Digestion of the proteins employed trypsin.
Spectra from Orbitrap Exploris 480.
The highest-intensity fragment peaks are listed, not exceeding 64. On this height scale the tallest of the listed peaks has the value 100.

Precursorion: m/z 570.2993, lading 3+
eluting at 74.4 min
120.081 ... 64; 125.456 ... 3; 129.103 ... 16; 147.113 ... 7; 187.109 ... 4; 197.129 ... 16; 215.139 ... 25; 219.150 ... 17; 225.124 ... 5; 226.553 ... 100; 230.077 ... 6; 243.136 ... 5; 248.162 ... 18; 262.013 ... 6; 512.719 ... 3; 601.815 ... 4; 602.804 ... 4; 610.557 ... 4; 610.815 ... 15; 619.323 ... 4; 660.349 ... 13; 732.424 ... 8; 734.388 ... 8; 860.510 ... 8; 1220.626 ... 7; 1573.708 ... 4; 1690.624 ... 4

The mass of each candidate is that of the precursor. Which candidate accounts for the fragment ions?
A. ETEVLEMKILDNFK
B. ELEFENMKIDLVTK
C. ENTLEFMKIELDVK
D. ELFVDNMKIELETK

D fits best. How many b and y ions does each candidate match? 1 for A, 3 for B, 1 for C and 9 for D.

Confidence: firm, 99%
Fragment matches: imm(F) at 120.081; y1-H2O at 129.103; y1 at 147.113; a2 at 215.139; b2-H2O at 225.124; int(DN) at 230.077; b2 at 243.136; y2 at 248.162; y10-H2O²⁺ at 601.815; y10²⁺ at 610.815; y5 at 619.323; y11²⁺ at 660.349; y6 at 732.424; y7 at 860.510; y10 at 1220.626